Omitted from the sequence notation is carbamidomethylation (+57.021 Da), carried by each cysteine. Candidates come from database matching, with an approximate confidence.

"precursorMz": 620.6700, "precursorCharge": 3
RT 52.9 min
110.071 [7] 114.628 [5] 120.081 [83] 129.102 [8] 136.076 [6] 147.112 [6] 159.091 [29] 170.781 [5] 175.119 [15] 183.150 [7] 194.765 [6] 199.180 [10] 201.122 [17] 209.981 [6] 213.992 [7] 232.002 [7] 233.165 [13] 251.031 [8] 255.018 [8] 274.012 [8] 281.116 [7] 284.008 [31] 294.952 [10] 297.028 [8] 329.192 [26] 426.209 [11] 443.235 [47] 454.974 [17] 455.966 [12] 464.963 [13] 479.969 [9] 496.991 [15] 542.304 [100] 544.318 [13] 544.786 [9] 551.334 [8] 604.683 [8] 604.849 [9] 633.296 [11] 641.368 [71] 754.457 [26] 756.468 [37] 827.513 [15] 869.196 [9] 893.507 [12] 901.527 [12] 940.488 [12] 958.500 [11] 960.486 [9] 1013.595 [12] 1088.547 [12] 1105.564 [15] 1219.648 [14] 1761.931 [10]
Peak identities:
ion	m/z
imm(H)	110.071
imm(F)	120.081
y1	175.119
y3	329.192
y4-NH3	426.209
y4	443.235
y5	542.304
y6	641.368
y7	754.457
y8	901.527
b10-H2O	1088.547
b11	1219.648
Hits:
1. [Carbamyl]-TTHPATPPIFLVVNPGR [good, 90%]
Error: -9.2 ppm; Explained intensity: 47%; From protein: CMRF35-like molecule 2 (CD300E, Q496F6); Observed mass: 1858.988 Da; Residues the ladder does not order: T1-I9, P15-G16

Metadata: Sample: Homo sapiens. The proteins underwent trypsin digestion. The fragmentation method was HCD.